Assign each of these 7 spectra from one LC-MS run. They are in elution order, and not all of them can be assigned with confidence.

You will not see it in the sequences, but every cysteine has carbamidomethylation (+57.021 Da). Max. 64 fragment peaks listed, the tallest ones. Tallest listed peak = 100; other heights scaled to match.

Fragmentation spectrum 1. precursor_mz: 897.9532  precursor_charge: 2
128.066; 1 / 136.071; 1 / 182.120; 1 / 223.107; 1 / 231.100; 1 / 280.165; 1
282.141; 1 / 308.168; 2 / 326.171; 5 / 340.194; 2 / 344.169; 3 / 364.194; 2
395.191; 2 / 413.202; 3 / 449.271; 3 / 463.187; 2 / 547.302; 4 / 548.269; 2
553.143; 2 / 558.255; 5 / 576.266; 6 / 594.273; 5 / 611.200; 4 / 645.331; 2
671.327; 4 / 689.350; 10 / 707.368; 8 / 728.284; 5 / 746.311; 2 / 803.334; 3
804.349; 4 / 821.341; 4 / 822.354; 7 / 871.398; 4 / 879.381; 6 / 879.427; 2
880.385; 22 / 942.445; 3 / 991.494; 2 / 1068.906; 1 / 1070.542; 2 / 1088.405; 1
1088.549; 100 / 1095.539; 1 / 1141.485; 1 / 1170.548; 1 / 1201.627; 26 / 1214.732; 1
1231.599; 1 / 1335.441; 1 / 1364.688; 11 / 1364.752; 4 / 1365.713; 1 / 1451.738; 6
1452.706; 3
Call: ETLSYLPDLTDSELAK
Confidence in the match: 90%
Peak labels:
128.066; 1 [unassigned] / 136.071; 1 [unassigned] / 182.120; 1 [unassigned] / 223.107; 1 [unassigned] / 231.100; 1 [b2+] / 280.165; 1 [unassigned]
282.141; 1 [unassigned] / 308.168; 2 [unassigned] / 326.171; 5 [b3-H2O+] / 340.194; 2 [unassigned] / 344.169; 3 [unassigned] / 364.194; 2 [unassigned]
395.191; 2 [unassigned] / 413.202; 3 [b4-H2O+] / 449.271; 3 [unassigned] / 463.187; 2 [unassigned] / 547.302; 4 [y5+] / 548.269; 2 [unassigned]
553.143; 2 [unassigned] / 558.255; 5 [unassigned] / 576.266; 6 [b5-H2O+] / 594.273; 5 [b5+] / 611.200; 4 [unassigned] / 645.331; 2 [unassigned]
671.327; 4 [unassigned] / 689.350; 10 [b6-H2O+] / 707.368; 8 [b6+] / 728.284; 5 [unassigned] / 746.311; 2 [unassigned] / 803.334; 3 [unassigned]
804.349; 4 [unassigned] / 821.341; 4 [unassigned] / 822.354; 7 [unassigned] / 871.398; 4 [unassigned] / 879.381; 6 [unassigned] / 879.427; 2 [unassigned]
880.385; 22 [unassigned] / 942.445; 3 [unassigned] / 991.494; 2 [y9+] / 1068.906; 1 [unassigned] / 1070.542; 2 [y10-H2O+] / 1088.405; 1 [unassigned]
1088.549; 100 [y10+] / 1095.539; 1 [unassigned] / 1141.485; 1 [unassigned] / 1170.548; 1 [unassigned] / 1201.627; 26 [y11+] / 1214.732; 1 [unassigned]
1231.599; 1 [unassigned] / 1335.441; 1 [unassigned] / 1364.688; 11 [y12+] / 1364.752; 4 [unassigned] / 1365.713; 1 [unassigned] / 1451.738; 6 [y13+]
1452.706; 3 [unassigned]

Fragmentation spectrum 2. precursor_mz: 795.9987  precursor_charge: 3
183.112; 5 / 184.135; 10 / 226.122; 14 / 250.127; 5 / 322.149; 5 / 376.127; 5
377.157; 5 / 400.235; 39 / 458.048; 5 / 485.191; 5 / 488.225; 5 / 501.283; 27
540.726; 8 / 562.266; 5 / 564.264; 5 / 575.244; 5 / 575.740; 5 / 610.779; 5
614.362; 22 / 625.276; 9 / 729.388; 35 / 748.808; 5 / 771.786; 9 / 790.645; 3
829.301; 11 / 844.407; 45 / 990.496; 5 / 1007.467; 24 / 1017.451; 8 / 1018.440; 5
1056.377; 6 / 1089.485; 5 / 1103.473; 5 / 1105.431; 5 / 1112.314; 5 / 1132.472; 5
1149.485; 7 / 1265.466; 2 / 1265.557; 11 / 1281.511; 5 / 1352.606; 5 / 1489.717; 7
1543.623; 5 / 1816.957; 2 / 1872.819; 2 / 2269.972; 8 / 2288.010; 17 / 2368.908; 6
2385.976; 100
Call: PQFDHQNS[Phospho]SGSNYDDLTPQR
Confidence in the match: 90%
Could also be: PQFDHQNSS[Phospho]GSNYDDLTPQR (10%)
Same sequence; the site is what is uncertain.
Peak labels (top candidate):
183.112; 5 [unassigned] / 184.135; 10 [unassigned] / 226.122; 14 [b2+] / 250.127; 5 [unassigned] / 322.149; 5 [unassigned] / 376.127; 5 [unassigned]
377.157; 5 [unassigned] / 400.235; 39 [y3+] / 458.048; 5 [unassigned] / 485.191; 5 [unassigned] / 488.225; 5 [unassigned] / 501.283; 27 [y4+]
540.726; 8 [b10-H3PO4++] / 562.266; 5 [unassigned] / 564.264; 5 [unassigned] / 575.244; 5 [unassigned] / 575.740; 5 [unassigned] / 610.779; 5 [unassigned]
614.362; 22 [y5+] / 625.276; 9 [b5+] / 729.388; 35 [y6+] / 748.808; 5 [unassigned] / 771.786; 9 [b13++] / 790.645; 3 [unassigned]
829.301; 11 [b14++] / 844.407; 45 [y7+] / 990.496; 5 [unassigned] / 1007.467; 24 [y8+] / 1017.451; 8 [unassigned] / 1018.440; 5 [unassigned]
1056.377; 6 [unassigned] / 1089.485; 5 [unassigned] / 1103.473; 5 [unassigned] / 1105.431; 5 [unassigned] / 1112.314; 5 [unassigned] / 1132.472; 5 [unassigned]
1149.485; 7 [unassigned] / 1265.466; 2 [b11+] / 1265.557; 11 [y11+] / 1281.511; 5 [b12-H3PO4+] / 1352.606; 5 [y12+] / 1489.717; 7 [unassigned]
1543.623; 5 [unassigned] / 1816.957; 2 [unassigned] / 1872.819; 2 [unassigned] / 2269.972; 8 [unassigned] / 2288.010; 17 [unassigned] / 2368.908; 6 [unassigned]
2385.976; 100 [prec+]

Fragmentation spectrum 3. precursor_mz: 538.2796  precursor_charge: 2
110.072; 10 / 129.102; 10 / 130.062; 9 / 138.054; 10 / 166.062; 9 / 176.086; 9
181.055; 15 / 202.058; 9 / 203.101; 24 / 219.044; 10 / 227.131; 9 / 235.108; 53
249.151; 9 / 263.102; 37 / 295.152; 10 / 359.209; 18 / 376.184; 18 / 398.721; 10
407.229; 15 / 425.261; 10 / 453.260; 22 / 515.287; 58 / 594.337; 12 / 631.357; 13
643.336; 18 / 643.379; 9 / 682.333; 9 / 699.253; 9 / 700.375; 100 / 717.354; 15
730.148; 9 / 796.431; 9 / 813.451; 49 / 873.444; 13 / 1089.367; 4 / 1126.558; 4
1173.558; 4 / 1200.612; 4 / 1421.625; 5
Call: DFLGQGVRPS
Confidence in the match: 99%
Peak labels:
110.072; 10 [unassigned] / 129.102; 10 [unassigned] / 130.062; 9 [unassigned] / 138.054; 10 [unassigned] / 166.062; 9 [unassigned] / 176.086; 9 [unassigned]
181.055; 15 [unassigned] / 202.058; 9 [unassigned] / 203.101; 24 [y2+] / 219.044; 10 [unassigned] / 227.131; 9 [unassigned] / 235.108; 53 [a2+]
249.151; 9 [unassigned] / 263.102; 37 [b2+] / 295.152; 10 [unassigned] / 359.209; 18 [y3+] / 376.184; 18 [b3+] / 398.721; 10 [y8-NH3++]
407.229; 15 [y8++] / 425.261; 10 [unassigned] / 453.260; 22 [unassigned] / 515.287; 58 [y5+] / 594.337; 12 [unassigned] / 631.357; 13 [unassigned]
643.336; 18 [y6+] / 643.379; 9 [unassigned] / 682.333; 9 [unassigned] / 699.253; 9 [unassigned] / 700.375; 100 [y7+] / 717.354; 15 [b7+]
730.148; 9 [unassigned] / 796.431; 9 [y8-NH3+] / 813.451; 49 [y8+] / 873.444; 13 [b8+] / 1089.367; 4 [unassigned] / 1126.558; 4 [unassigned]
1173.558; 4 [unassigned] / 1200.612; 4 [unassigned] / 1421.625; 5 [unassigned]

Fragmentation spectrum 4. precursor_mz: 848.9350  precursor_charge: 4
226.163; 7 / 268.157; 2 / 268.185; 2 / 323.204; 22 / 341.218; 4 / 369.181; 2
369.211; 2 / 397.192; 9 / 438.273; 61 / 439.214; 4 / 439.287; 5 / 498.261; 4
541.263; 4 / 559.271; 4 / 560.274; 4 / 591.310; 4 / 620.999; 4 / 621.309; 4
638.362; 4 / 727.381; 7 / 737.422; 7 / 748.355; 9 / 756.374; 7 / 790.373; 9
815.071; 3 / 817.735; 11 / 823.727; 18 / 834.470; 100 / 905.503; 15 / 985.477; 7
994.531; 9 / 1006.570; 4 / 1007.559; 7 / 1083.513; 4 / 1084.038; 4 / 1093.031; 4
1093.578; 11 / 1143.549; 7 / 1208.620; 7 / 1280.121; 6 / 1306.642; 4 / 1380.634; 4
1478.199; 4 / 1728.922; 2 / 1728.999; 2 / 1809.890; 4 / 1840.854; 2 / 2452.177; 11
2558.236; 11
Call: KEEATPAPAVVET[Phospho]PVKEPETTTTAPVAEPPKP picked at isotope +1
Confidence in the match: 50%
Could also be: KEEATPAPAVVETPVKEPET[Phospho]TTTAPVAEPPKP picked at isotope +1 (15%); KEEATPAPAVVETPVKEPETT[Phospho]TTAPVAEPPKP picked at isotope +1 (15%); KEEATPAPAVVETPVKEPETTT[Phospho]TAPVAEPPKP picked at isotope +1 (5%)
Same sequence; the site is what is uncertain.
Peak labels (top candidate):
226.163; 7 [unassigned] / 268.157; 2 [unassigned] / 268.185; 2 [unassigned] / 323.204; 22 [unassigned] / 341.218; 4 [y3+] / 369.181; 2 [b3-H2O+]
369.211; 2 [y7++] / 397.192; 9 [unassigned] / 438.273; 61 [y4+] / 439.214; 4 [unassigned] / 439.287; 5 [unassigned] / 498.261; 4 [unassigned]
541.263; 4 [b5-H2O+] / 559.271; 4 [b5+] / 560.274; 4 [b5+ isotope] / 591.310; 4 [internal PVAEPP] / 620.999; 4 [unassigned] / 621.309; 4 [unassigned]
638.362; 4 [y6+] / 727.381; 7 [unassigned] / 737.422; 7 [y7+] / 748.355; 9 [unassigned] / 756.374; 7 [unassigned] / 790.373; 9 [unassigned]
815.071; 3 [unassigned] / 817.735; 11 [unassigned] / 823.727; 18 [unassigned] / 834.470; 100 [y8+] / 905.503; 15 [y9+] / 985.477; 7 [b28+++]
994.531; 9 [b10+] / 1006.570; 4 [y10+] / 1007.559; 7 [unassigned] / 1083.513; 4 [b20-H2O++] / 1084.038; 4 [unassigned] / 1093.031; 4 [unassigned]
1093.578; 11 [b11+] / 1143.549; 7 [unassigned] / 1208.620; 7 [unassigned] / 1280.121; 6 [unassigned] / 1306.642; 4 [unassigned] / 1380.634; 4 [unassigned]
1478.199; 4 [unassigned] / 1728.922; 2 [unassigned] / 1728.999; 2 [unassigned] / 1809.890; 4 [unassigned] / 1840.854; 2 [unassigned] / 2452.177; 11 [unassigned]
2558.236; 11 [b24+]

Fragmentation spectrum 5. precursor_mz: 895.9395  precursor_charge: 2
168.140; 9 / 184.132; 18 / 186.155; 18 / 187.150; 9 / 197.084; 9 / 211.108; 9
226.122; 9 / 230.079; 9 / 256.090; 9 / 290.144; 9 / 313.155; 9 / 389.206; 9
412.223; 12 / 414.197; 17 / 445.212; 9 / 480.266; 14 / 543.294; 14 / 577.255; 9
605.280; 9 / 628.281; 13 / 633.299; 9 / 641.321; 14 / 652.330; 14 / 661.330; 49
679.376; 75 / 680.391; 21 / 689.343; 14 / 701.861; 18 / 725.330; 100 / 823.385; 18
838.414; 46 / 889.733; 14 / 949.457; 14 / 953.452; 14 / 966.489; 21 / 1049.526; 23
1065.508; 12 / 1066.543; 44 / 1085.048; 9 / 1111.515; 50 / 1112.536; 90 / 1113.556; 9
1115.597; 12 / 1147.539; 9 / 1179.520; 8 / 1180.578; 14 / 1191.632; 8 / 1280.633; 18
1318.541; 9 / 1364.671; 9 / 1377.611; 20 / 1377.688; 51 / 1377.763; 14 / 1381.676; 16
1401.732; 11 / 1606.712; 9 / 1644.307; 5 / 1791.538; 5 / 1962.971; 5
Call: IADNPTNVQLPGM[Oxidation]YNK
Confidence in the match: 85%
Peak labels:
168.140; 9 [unassigned] / 184.132; 18 [unassigned] / 186.155; 18 [unassigned] / 187.150; 9 [unassigned] / 197.084; 9 [unassigned] / 211.108; 9 [unassigned]
226.122; 9 [unassigned] / 230.079; 9 [unassigned] / 256.090; 9 [unassigned] / 290.144; 9 [unassigned] / 313.155; 9 [unassigned] / 389.206; 9 [unassigned]
412.223; 12 [internal PTNV] / 414.197; 17 [b4+] / 445.212; 9 [unassigned] / 480.266; 14 [unassigned] / 543.294; 14 [unassigned] / 577.255; 9 [unassigned]
605.280; 9 [unassigned] / 628.281; 13 [y5+] / 633.299; 9 [unassigned] / 641.321; 14 [unassigned] / 652.330; 14 [unassigned] / 661.330; 49 [y6-CH4SO+]
679.376; 75 [unassigned] / 680.391; 21 [unassigned] / 689.343; 14 [y12++] / 701.861; 18 [unassigned] / 725.330; 100 [y6+] / 823.385; 18 [unassigned]
838.414; 46 [y7+] / 889.733; 14 [unassigned] / 949.457; 14 [y8-NH3+] / 953.452; 14 [b9+] / 966.489; 21 [y8+] / 1049.526; 23 [b10-NH3+]
1065.508; 12 [unassigned] / 1066.543; 44 [b10+] / 1085.048; 9 [unassigned] / 1111.515; 50 [unassigned] / 1112.536; 90 [unassigned] / 1113.556; 9 [unassigned]
1115.597; 12 [unassigned] / 1147.539; 9 [unassigned] / 1179.520; 8 [unassigned] / 1180.578; 14 [unassigned] / 1191.632; 8 [unassigned] / 1280.633; 18 [y11+]
1318.541; 9 [unassigned] / 1364.671; 9 [unassigned] / 1377.611; 20 [unassigned] / 1377.688; 51 [y12+] / 1377.763; 14 [unassigned] / 1381.676; 16 [unassigned]
1401.732; 11 [unassigned] / 1606.712; 9 [unassigned] / 1644.307; 5 [unassigned] / 1791.538; 5 [unassigned] / 1962.971; 5 [unassigned]

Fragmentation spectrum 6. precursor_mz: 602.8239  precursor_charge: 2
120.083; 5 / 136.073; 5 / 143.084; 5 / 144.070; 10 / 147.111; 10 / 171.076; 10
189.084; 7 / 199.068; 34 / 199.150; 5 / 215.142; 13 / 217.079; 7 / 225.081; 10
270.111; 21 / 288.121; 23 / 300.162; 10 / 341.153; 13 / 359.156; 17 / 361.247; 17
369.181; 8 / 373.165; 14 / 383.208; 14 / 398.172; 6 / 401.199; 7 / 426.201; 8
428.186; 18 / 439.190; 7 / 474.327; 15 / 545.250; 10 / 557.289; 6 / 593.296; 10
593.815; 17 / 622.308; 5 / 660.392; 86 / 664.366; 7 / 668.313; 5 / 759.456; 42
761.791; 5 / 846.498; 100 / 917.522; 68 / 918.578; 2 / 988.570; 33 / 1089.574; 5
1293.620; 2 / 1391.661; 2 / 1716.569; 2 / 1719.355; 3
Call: N[Deamidated]TAASVGEITLK
Confidence in the match: 98%
Peak labels:
120.083; 5 [unassigned] / 136.073; 5 [unassigned] / 143.084; 5 [unassigned] / 144.070; 10 [unassigned] / 147.111; 10 [y1+] / 171.076; 10 [unassigned]
189.084; 7 [a2+] / 199.068; 34 [b2-H2O+] / 199.150; 5 [unassigned] / 215.142; 13 [unassigned] / 217.079; 7 [b2+] / 225.081; 10 [unassigned]
270.111; 21 [b3-H2O+] / 288.121; 23 [b3+] / 300.162; 10 [unassigned] / 341.153; 13 [unassigned] / 359.156; 17 [b4+] / 361.247; 17 [y3+]
369.181; 8 [unassigned] / 373.165; 14 [unassigned] / 383.208; 14 [unassigned] / 398.172; 6 [unassigned] / 401.199; 7 [internal GEIT] / 426.201; 8 [unassigned]
428.186; 18 [unassigned] / 439.190; 7 [unassigned] / 474.327; 15 [y4+] / 545.250; 10 [b6+] / 557.289; 6 [unassigned] / 593.296; 10 [unassigned]
593.815; 17 [prec-H2O++] / 622.308; 5 [unassigned] / 660.392; 86 [y6+] / 664.366; 7 [unassigned] / 668.313; 5 [unassigned] / 759.456; 42 [y7+]
761.791; 5 [unassigned] / 846.498; 100 [y8+] / 917.522; 68 [y9+] / 918.578; 2 [unassigned] / 988.570; 33 [y10+] / 1089.574; 5 [unassigned]
1293.620; 2 [unassigned] / 1391.661; 2 [unassigned] / 1716.569; 2 [unassigned] / 1719.355; 3 [unassigned]

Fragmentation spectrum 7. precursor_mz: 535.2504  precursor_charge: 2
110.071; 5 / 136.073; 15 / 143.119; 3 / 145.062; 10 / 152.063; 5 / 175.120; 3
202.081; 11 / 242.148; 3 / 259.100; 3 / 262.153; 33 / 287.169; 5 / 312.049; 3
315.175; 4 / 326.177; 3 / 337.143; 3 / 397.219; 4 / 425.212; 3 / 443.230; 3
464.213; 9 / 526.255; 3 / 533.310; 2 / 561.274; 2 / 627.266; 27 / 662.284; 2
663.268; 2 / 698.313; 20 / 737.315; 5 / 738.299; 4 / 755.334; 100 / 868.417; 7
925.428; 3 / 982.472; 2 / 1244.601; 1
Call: SGGLGAYSDSR
Confidence in the match: 99%
Peak labels:
110.071; 5 [unassigned] / 136.073; 15 [imm Y] / 143.119; 3 [unassigned] / 145.062; 10 [b2+] / 152.063; 5 [unassigned] / 175.120; 3 [y1+]
202.081; 11 [b3+] / 242.148; 3 [unassigned] / 259.100; 3 [unassigned] / 262.153; 33 [y2+] / 287.169; 5 [unassigned] / 312.049; 3 [unassigned]
315.175; 4 [unassigned] / 326.177; 3 [unassigned] / 337.143; 3 [unassigned] / 397.219; 4 [unassigned] / 425.212; 3 [b6-H2O+] / 443.230; 3 [b6+]
464.213; 9 [y4+] / 526.255; 3 [unassigned] / 533.310; 2 [unassigned] / 561.274; 2 [unassigned] / 627.266; 27 [y5+] / 662.284; 2 [unassigned]
663.268; 2 [unassigned] / 698.313; 20 [y6+] / 737.315; 5 [y7-H2O+] / 738.299; 4 [y7-NH3+] / 755.334; 100 [y7+] / 868.417; 7 [y8+]
925.428; 3 [y9+] / 982.472; 2 [y10+] / 1244.601; 1 [unassigned]

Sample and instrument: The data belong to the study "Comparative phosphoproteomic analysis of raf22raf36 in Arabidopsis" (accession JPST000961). Sample organism: Arabidopsis thaliana. For digestion, trypsin was used. Which instrument? TripleTOF 5600.